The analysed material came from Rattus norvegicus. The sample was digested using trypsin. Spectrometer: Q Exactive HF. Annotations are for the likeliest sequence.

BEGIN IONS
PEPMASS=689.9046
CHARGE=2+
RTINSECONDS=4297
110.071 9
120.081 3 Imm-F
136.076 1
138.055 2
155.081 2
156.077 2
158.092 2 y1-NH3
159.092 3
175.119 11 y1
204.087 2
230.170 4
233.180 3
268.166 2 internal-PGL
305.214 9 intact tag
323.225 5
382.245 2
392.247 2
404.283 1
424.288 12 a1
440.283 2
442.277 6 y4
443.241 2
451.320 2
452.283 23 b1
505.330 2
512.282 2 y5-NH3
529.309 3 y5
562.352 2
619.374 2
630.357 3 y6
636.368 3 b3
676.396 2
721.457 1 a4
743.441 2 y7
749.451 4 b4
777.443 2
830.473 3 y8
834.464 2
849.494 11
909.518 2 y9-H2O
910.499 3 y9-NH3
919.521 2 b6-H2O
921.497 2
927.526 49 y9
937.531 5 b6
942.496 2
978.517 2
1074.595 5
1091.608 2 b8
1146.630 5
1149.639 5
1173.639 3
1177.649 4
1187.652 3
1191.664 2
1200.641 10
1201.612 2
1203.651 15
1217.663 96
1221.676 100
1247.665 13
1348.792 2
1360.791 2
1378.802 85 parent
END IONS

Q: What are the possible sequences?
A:
1. (+304.21)-FPSLTSPGLR, 0.99

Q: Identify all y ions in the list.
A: y1, y4, y5, y6, y7, y8 and y9.

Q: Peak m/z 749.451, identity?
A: m/z 749.451 corresponds to b4, i.e. the first 4 residues (FPSL), charge 1+.

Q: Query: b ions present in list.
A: b1, b3, b4, b6 and b8.